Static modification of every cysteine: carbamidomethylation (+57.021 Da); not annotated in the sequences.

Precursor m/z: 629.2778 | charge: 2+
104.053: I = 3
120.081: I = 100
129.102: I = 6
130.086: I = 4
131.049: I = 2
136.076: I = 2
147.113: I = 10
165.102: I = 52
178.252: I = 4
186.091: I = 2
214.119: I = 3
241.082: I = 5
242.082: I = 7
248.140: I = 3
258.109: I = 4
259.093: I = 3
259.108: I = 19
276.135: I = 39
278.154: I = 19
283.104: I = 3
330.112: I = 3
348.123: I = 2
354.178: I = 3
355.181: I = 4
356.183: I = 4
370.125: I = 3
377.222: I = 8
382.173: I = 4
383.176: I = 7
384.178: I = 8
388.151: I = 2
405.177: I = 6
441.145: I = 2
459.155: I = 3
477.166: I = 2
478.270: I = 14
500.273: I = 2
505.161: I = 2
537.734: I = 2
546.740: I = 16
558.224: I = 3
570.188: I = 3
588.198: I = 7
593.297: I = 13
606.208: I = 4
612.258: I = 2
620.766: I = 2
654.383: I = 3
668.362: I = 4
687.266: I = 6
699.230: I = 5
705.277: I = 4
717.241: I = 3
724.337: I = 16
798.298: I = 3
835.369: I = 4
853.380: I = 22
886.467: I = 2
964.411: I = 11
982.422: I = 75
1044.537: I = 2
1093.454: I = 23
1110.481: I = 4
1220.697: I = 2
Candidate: FQEEMDTVMK - 0.99
PTMs: none
Precursor error: -0.5 ppm
Backbone bonds with an ion: 9 of 9
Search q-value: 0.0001
From protein: Nucleolar GTP-binding protein 2 (GNL2, Q13823)
Protein positions: 95-104
Species: Homo sapiens
Precursor neutral mass: 1256.541 Da
Residues whose order the peaks leave open: none
Fragment annotation:
104.05,imm. M
120.08,imm. F
129.10,y1-H2O
130.09,y1-NH3
147.11,y1
241.08,int(EE-H2O)
248.14,a2
258.11,int(QE)
259.09,int(EE)
259.11,b2-NH3
276.14,b2
278.15,y2
330.11,int(MDT-H2O)
348.12,int(MDT)
377.22,y3
388.15,b3-NH3
405.18,b3
477.17,int(EMDT)
478.27,y4
505.16,int(EEMD)
546.74,y9-H2O++
593.30,y5
620.77,precursor-NH3++
724.34,y6
835.37,y7-H2O
853.38,y7
964.41,y8-H2O
982.42,y8
1110.48,y9

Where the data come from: Material from Homo sapiens was analysed. Conditions of this sample: material: cell lysate affinity pull-down; extract: anti-HA pull-down. Enzyme: trypsin. The measurements used Orbitrap Fusion Lumos as the mass spectrometer and HCD for fragmentation.